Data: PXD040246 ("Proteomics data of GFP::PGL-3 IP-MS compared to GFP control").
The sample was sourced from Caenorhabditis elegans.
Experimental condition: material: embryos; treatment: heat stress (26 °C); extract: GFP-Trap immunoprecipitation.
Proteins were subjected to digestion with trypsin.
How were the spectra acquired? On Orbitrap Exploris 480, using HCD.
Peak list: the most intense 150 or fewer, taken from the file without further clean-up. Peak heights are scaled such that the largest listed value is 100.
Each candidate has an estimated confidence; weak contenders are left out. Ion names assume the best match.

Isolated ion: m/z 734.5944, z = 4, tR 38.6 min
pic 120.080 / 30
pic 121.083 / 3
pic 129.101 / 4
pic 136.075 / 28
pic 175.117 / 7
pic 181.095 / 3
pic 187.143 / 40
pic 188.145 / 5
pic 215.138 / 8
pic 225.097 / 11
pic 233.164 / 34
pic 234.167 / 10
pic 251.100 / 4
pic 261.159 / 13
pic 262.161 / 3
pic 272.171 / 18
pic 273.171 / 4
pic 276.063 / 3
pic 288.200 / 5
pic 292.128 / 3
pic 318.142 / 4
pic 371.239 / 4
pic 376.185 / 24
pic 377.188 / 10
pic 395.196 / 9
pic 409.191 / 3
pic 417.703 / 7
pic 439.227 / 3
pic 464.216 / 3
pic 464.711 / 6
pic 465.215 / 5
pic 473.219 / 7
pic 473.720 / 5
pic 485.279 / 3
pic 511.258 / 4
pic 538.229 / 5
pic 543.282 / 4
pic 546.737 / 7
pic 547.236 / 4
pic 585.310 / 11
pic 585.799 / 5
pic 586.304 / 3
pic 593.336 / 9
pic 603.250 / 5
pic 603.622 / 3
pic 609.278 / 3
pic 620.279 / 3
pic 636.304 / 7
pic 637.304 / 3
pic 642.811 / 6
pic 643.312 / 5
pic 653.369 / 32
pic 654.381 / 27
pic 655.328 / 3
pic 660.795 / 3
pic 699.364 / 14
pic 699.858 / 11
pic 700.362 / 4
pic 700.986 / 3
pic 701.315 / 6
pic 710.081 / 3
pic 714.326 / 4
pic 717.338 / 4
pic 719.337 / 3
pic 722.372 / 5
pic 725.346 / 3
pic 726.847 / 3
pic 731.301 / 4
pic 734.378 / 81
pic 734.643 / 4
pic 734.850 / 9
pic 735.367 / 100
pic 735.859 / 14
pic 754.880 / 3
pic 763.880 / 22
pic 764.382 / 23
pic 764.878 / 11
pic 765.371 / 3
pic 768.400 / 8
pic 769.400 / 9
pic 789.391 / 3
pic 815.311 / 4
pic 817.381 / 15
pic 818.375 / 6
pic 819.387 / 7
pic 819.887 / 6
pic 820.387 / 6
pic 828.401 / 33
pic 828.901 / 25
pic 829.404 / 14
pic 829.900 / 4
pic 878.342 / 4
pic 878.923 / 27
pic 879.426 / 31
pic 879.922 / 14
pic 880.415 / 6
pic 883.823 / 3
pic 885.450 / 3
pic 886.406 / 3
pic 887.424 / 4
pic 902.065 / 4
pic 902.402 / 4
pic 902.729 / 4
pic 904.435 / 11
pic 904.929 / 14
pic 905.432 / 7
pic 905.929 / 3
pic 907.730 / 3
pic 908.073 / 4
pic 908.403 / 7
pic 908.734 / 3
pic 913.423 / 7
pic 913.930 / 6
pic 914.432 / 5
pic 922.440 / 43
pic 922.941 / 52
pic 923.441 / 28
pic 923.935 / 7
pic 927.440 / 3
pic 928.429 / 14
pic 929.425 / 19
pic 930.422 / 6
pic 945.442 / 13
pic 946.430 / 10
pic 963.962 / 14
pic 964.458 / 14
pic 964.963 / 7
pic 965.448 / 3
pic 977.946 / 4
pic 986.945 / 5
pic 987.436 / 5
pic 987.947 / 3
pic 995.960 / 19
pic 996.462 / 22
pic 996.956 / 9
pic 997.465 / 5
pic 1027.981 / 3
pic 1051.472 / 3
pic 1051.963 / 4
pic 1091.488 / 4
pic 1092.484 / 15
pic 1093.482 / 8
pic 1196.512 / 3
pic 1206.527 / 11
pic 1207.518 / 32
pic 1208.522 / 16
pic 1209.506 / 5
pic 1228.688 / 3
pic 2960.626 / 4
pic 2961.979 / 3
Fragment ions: 175.12 y(1); 288.20 y(2); 593.34 y(5); 722.37 y(6); 885.45 y(7); 585.31 y(9)++; 642.81 y(10)++; 699.36 y(11)++; 763.88 y(12)++; 828.40 y(13)++; 878.92 y(14)++; 922.44 y(15)++; 995.96 y(16)++; 907.73 y(22)+++; 215.14 b(2); 439.23 b(4); 817.38 b(7); 409.19 b(7)++; 945.44 b(8); 473.22 b(8)++; 1092.48 b(9); 546.74 b(9)++; 754.88 y(12)-H2O++; 819.39 y(13)-H2O++; 913.42 y(15)-H2O++; 963.96 y(16)-CH4SO++; 986.95 y(16)-H2O++; 1051.47 y(17)-NH3++; 636.30 b(6)-H2O; 927.44 b(8)-H2O; 928.43 b(8)-NH3; 464.22 b(8)-H2O++; 464.71 b(8)-NH3++; 538.23 b(9)-NH3++; 187.14 a(2); 225.10 SH internal; 292.13 QY internal; 120.08 imm. F; 136.08 imm. Y; 121.08 imm. F M+1; 188.15 a(2) M+1; 465.22 b(8)-NH3++ M+1; 473.72 b(8)++ M+1; 547.24 b(9)++ M+1; 637.30 b(6)-H2O M+1; 643.31 y(10)++ M+1; 764.38 y(12)++ M+1; 764.88 y(12)++ M+2; 819.89 y(13)-H2O++ M+1; 820.39 y(13)-H2O++ M+2; 828.90 y(13)++ M+1; 829.40 y(13)++ M+2; 829.90 y(13)++ M+3; 879.43 y(14)++ M+1; 879.92 y(14)++ M+2; 908.07 y(22)+++ M+1; 908.40 y(22)+++ M+2; 908.73 y(22)+++ M+3; 913.93 y(15)-H2O++ M+1; 914.43 y(15)-H2O++ M+2; 922.94 y(15)++ M+1; 923.44 y(15)++ M+2; 923.94 y(15)++ M+3; 964.46 y(16)-CH4SO++ M+1; 964.96 y(16)-CH4SO++ M+2; 996.46 y(16)++ M+1; 996.96 y(16)++ M+2; 997.47 y(16)++ M+3; 1093.48 b(9) M+1
Top candidate: TISHSQYQM(ox)STEEIDRQYETFGLR (prob. 0.99)
Modifications: oxidation on M9
Error: +1.1 ppm
Bond coverage: 16 of 23
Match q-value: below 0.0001
Measured neutral mass: 2934.348 Da